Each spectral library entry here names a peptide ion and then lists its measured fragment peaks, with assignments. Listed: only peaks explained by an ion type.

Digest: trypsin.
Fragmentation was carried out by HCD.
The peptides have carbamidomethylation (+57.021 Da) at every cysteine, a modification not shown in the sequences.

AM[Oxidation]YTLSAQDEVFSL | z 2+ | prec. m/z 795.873
101.071 6 imm. Q
102.055 7 imm. E
120.081 100 imm. F
132.102 23 y1
136.076 12 imm. Y
200.103 8 AQ internal
201.124 15 y2-18
207.113 23 FS-28 internal
219.080 29 b2
219.133 81 y2
235.108 42 FS internal
244.093 8 QD internal
245.077 20 DE internal
247.144 6 VF internal
344.148 13 DEV internal
348.192 7 y3-18
366.203 15 y3
382.143 12 b3
402.161 10 SAQD internal
465.179 16 b4-18
483.191 15 b4
578.263 16 b5-18
596.277 14 b5
665.298 8 b6-18
683.311 7 b6
736.329 9 b7-18
754.337 6 b7
882.397 6 b8
997.416 9 b9
1108.460 7 b10-18
1109.464 9 b10-18 M+1
1126.471 15 b10
ID confidence: 0.99

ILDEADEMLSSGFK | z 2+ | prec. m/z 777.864
102.055 15 imm. E
120.081 41 imm. F
129.102 14 y1-18
130.087 11 y1-17
147.112 28 y1
187.071 11 AD internal
199.180 85 a2
227.175 29 b2
229.118 13 LD internal
245.076 28 DE internal
342.202 16 b3
438.232 18 y4
525.265 34 y5
638.354 19 y6
769.390 18 y7
898.433 26 y8
1013.457 45 y9
1213.539 26 y11
1328.563 100 y12
1441.648 15 y13
ID confidence: 0.90